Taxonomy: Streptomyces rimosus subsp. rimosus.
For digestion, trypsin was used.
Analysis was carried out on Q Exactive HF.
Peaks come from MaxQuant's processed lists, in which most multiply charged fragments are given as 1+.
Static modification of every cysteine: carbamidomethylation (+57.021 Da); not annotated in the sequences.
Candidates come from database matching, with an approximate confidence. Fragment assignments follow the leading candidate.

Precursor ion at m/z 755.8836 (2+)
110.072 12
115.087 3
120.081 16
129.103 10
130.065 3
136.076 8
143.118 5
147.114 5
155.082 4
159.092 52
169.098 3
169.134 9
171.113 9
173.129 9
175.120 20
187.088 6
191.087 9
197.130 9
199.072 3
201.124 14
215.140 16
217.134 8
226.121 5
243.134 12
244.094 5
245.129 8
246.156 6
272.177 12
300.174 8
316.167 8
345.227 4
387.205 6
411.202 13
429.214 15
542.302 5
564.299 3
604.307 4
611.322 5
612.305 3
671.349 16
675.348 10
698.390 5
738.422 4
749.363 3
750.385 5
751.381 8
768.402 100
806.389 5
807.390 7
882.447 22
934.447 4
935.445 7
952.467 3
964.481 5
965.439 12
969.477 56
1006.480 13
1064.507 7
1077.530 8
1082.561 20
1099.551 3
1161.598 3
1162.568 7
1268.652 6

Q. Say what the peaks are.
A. 159.09: W immonium, 169.10: PA internal, 173.13: LS-CO internal, 175.12: y1, 201.12: LS internal, 215.14: a2, 243.13: b2, 246.16: y2, 272.18: IW-CO internal, 300.17: IW internal, 387.21: WLS internal, 411.20: b3-H2O, 429.21: b3, 542.30: b4, 611.32: b5-H2O, 671.35: y6, 750.39: y7-H2O, 751.38: y7-NH3, 768.40: y7, 882.45: y8, 969.48: y9, 1082.56: y10, 1268.65: y11

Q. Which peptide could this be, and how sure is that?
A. EIWLSNPPAQEAR, very strong, 99%

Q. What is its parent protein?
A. Uncharacterized protein (SRIMR7_21585, A0ABY3Z4Q3), residues 377 to 389.